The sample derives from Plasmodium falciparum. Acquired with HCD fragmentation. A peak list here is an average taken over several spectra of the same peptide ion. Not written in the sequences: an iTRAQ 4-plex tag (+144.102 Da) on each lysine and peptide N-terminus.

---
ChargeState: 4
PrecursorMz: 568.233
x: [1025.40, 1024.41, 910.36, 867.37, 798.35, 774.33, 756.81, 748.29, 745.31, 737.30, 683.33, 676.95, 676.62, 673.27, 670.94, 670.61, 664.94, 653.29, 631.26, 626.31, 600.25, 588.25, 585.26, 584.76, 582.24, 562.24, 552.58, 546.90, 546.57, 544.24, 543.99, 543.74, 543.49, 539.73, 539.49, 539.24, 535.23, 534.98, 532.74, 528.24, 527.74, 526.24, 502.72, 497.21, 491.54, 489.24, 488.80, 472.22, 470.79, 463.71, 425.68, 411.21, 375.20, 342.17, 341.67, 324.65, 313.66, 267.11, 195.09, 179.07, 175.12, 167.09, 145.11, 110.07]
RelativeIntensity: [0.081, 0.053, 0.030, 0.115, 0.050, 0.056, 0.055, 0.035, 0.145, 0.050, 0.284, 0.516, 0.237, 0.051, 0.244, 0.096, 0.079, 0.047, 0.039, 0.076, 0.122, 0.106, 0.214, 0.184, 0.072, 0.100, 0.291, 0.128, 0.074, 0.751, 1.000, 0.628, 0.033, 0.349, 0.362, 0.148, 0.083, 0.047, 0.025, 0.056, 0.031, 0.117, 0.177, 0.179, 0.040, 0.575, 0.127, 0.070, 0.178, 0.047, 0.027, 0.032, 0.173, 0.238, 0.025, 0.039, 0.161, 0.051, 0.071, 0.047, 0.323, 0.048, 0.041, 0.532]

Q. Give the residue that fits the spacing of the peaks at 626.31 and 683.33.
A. The peaks are 57.02 apart, matching glycine (G) with residue mass 57.02.

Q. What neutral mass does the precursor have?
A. The neutral mass is 2268.903 Da, from (m/z − 1.00728) × 4.

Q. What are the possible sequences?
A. HEDRENENHS(ph)DGHNAER [secure]

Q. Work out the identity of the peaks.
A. 110.07 -> H immonium | 145.11 -> intact tag | 175.12 -> y1 | 313.66 -> y5 2+ | 341.67 -> b4 2+ | 342.17 -> y6 2+ | 375.20 -> y3 | 411.21 -> b2 | 472.22 -> y4-NH3 | 489.24 -> y4 | 502.72 -> y9-H3PO4 2+ | 526.24 -> b3 | 527.74 -> b7 2+ | 543.74 -> precursor-H3PO4 4+ | 543.99 -> precursor-H3PO4 4+ 13C | 544.24 -> precursor-H3PO4 4+ 13C2 | 584.76 -> b8 2+ | 585.26 -> b8 2+ 13C | 626.31 -> y5 | 653.29 -> b9 2+ | 683.33 -> y6 | 745.31 -> b11-H3PO4 2+ | 798.35 -> y7 | 867.37 -> y8-H3PO4

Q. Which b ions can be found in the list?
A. b2, b3, b4, b7, b8 and b9.

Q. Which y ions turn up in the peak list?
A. y1, y3, y4, y5, y6 and y7.